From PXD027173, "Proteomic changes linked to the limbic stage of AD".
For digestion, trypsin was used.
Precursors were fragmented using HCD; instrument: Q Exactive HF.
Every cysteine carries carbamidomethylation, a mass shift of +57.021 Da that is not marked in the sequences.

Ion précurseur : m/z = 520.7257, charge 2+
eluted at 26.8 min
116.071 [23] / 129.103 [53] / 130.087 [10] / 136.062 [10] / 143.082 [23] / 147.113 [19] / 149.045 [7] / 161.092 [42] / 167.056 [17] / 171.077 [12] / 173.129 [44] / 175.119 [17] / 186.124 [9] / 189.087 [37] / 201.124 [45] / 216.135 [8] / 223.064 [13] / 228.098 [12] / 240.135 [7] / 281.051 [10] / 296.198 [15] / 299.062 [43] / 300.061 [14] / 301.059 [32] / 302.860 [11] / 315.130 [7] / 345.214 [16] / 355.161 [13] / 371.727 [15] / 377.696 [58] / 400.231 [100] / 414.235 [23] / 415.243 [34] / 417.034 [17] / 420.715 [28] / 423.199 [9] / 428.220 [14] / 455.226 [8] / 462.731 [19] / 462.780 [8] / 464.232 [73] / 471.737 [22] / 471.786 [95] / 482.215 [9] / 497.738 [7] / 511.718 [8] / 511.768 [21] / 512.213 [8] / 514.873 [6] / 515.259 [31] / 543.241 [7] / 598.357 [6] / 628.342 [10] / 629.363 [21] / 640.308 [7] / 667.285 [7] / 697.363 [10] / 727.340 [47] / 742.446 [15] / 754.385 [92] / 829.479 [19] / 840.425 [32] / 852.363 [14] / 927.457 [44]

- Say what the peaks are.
  175.119: y1 +R
400.231: y3 +PQ
515.259: y4 +D
628.342: y5 +L
852.363: y7 +GS[Phospho]
189.087: b2 +ST
697.363: y6-H3PO4
754.385: y7-H3PO4
377.696: y7-H3PO4^2
171.077: b2-H2O
228.098: b3-H2O
315.130: b4-H3PO4
543.241: b6-H3PO4
161.092: a2
471.737: parent-H3PO4^2
511.718: parent-H2O^2
512.213: parent-NH3^2

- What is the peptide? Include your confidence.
  STGS[Phospho]LDPQR (0.99)

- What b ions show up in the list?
  b2.